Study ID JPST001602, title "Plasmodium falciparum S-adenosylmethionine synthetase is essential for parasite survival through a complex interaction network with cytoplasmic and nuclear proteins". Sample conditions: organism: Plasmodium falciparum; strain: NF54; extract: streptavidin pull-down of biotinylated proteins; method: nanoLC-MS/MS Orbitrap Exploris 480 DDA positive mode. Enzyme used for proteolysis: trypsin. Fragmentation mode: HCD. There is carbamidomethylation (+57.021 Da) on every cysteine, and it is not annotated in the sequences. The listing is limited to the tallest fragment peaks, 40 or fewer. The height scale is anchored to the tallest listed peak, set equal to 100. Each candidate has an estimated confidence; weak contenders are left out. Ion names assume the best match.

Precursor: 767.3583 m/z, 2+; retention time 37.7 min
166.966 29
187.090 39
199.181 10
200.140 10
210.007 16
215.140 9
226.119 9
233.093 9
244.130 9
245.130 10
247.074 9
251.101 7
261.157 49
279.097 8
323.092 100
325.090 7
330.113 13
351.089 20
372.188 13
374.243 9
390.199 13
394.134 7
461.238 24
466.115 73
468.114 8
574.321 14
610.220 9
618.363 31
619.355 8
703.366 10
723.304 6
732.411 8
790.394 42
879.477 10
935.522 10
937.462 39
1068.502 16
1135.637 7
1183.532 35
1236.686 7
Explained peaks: 261.157 (y2 +NK), 374.243 (y3 +L), 618.363 (y5 +PF), 732.411 (y6 +N), 879.477 (y7 +F), 279.097 (b2 +YD), 244.130 (y2-NH3), 251.101 (a2)
Proposed peptide: YDDNFFNPFLNK (confidence 0.99)
Explained intensity: 17%
Order not fixed by the main ion series: Y1-D2, D3-F5, P8-F9, N11-K12